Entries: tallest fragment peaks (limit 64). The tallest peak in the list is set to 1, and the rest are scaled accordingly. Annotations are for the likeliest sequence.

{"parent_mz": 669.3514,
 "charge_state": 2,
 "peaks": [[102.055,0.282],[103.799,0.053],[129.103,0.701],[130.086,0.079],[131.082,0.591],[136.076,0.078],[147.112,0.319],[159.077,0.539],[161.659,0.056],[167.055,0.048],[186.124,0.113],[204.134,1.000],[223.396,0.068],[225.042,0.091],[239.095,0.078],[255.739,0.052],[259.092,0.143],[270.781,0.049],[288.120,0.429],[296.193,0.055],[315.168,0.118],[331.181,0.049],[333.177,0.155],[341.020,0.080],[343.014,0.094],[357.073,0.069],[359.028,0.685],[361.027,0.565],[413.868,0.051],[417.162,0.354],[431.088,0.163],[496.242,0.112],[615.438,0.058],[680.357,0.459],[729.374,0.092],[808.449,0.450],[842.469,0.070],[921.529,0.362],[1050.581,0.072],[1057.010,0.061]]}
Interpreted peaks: y1 +K 147.11, y2 +G 204.13, y3 +E 333.18, y4 +Y 496.24, y6 +AL 680.36, y7 +K 808.45, y8 +L 921.53, y9 +E 1050.58, b2 +SA 159.08, b3 +E 288.12, b4 +E 417.16, b7 +LKA 729.37, b8 +L 842.47, y1-H2O 129.10, y1-NH3 130.09, y2-H2O 186.12, y3-H2O 315.17, a2 131.08, int EE 259.09, imm(E) 102.06, imm(Y) 136.08
Top hit: SAEELKALYEGK
Confidence: 99%
Other candidates: none close
Precursor error: +0.6 ppm; Share of listed intensity explained: 73%; Cleavages seen: 10 of 11; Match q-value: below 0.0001; Observed mass: 1336.688 Da; Order taken from the database: S1-A2

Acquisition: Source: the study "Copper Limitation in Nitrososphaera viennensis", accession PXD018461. The sample was prepared from Nitrososphaera viennensis EN76. Cleavage enzyme: trypsin. Analysis was carried out on Q Exactive Plus. Peaks come from MaxQuant's processed lists, in which most multiply charged fragments are given as 1+.